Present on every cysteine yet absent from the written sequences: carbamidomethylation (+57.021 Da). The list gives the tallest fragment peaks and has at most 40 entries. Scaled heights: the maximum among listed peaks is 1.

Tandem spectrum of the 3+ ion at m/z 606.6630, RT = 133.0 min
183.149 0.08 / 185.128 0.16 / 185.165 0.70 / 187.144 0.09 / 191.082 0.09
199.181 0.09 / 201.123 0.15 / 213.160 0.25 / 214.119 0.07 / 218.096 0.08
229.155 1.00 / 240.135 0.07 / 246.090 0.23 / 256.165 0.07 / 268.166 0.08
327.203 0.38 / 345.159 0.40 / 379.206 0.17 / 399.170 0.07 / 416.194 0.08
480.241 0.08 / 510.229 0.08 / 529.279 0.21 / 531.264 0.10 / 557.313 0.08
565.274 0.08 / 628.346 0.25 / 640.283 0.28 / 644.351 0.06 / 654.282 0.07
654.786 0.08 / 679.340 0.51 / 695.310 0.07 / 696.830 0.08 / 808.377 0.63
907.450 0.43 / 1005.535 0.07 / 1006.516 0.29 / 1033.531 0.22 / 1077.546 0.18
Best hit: no peptide assigned
Precursor neutral mass: 1816.967 Da

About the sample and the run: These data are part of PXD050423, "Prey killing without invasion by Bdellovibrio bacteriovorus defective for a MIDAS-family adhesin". Experimental condition: organism: Escherichia coli prey with Bdellovibrio bacteriovorus predator; strain: B. bacteriovorus HD100 Δbd0875 on E. coli S17-1; material: empty bdelloplasts enriched by Percoll gradient; genotype: predator deletion of bd0875 (MIDAS adhesin). Proteins were cut into peptides with trypsin. Measured on Q Exactive (HCD).